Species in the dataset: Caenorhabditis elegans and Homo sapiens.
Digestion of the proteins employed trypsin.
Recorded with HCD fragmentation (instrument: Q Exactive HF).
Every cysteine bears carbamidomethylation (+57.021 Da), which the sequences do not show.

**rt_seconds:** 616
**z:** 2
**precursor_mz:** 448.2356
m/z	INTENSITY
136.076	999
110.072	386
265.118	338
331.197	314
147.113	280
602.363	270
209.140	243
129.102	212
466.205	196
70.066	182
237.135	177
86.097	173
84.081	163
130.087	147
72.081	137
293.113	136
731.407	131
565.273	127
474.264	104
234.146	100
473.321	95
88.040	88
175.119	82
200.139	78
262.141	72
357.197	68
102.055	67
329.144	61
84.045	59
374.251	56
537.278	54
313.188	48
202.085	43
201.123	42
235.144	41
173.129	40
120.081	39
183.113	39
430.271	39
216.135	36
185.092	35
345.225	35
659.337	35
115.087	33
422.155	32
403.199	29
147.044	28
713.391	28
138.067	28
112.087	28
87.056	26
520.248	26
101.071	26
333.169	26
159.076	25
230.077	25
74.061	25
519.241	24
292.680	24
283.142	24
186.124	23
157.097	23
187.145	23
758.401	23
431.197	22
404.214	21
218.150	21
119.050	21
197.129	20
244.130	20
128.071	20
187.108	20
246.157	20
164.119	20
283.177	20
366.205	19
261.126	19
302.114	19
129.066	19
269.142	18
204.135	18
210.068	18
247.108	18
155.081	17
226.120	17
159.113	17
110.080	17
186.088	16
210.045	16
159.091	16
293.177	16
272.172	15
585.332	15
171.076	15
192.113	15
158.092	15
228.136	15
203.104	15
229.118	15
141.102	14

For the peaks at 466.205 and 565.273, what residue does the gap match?
The residue matching the gap of 99.068 is valine (V), residue mass 99.068.

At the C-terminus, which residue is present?
The residue is lysine (K).

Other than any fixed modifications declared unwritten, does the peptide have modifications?
Negative.

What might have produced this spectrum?
HVNDVPSK
Estimated probability: 99%
Other possibilities: nothing close

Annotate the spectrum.
y1 147.113
y2 234.146
y3 331.197
y4 430.271
y6 659.337
y7 758.401
b2 237.135
b4 466.205
b5 565.273
b5²⁺ 283.142
y1-H2O 129.102
y1-NH3 130.087
y2-H2O 216.135
y3-H2O 313.188
b3-H2O 333.169
a2 209.140
a5 537.278
internal-VND 329.144
imm(P) 70.066
imm(V) 72.081
imm(K-NH3) 84.081
imm(N) 87.056
imm(D) 88.040
imm(H) 110.072

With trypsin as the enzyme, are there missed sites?
No missed sites.